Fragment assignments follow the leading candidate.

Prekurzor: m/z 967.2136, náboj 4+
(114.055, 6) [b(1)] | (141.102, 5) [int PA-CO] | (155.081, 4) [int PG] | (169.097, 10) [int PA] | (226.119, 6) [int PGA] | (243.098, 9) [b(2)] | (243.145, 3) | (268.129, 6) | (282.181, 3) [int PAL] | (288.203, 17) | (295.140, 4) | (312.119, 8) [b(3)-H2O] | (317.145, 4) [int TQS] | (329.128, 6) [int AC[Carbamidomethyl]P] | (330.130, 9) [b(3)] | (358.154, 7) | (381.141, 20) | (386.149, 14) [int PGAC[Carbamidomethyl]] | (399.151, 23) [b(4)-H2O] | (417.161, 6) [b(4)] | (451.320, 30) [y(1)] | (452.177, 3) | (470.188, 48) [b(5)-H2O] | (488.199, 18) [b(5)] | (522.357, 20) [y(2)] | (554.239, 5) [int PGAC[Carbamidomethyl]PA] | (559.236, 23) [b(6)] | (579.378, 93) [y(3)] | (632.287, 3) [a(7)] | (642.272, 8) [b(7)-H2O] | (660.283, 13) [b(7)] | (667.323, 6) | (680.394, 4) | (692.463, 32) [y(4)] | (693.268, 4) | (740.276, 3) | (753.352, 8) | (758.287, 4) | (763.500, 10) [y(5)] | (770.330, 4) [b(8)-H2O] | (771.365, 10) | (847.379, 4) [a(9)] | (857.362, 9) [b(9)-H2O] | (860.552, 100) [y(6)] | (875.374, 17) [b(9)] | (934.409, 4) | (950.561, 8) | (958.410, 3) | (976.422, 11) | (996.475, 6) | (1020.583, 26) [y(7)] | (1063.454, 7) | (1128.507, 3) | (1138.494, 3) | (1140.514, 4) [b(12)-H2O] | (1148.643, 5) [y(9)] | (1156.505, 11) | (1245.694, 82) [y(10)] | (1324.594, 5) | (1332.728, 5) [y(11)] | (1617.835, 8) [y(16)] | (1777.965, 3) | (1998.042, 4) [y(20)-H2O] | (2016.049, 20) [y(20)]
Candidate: [Acetyl]-AESSAATQSPSVSSSSSGAEPSTLGGGGGSPGAC[Carbamidomethyl]PALGAK[TMTpro] (99%)
Elemental formula: C151[13C]7H258N44[15N]2O64S
Monoisotopic mass: 3864.8244 Da
Intensity explained: 81%
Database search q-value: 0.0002
Taxon: Rattus norvegicus
Neutral mass: 3864.825 Da
Residues the ladder does not order: Q8-S9, P10-E20, P21-L24, G32-A33

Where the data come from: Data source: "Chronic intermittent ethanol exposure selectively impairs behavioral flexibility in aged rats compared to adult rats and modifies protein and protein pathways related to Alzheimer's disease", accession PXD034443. The sample comes from Rattus norvegicus. Protein cleavage by trypsin. Instrument | Q Exactive HF.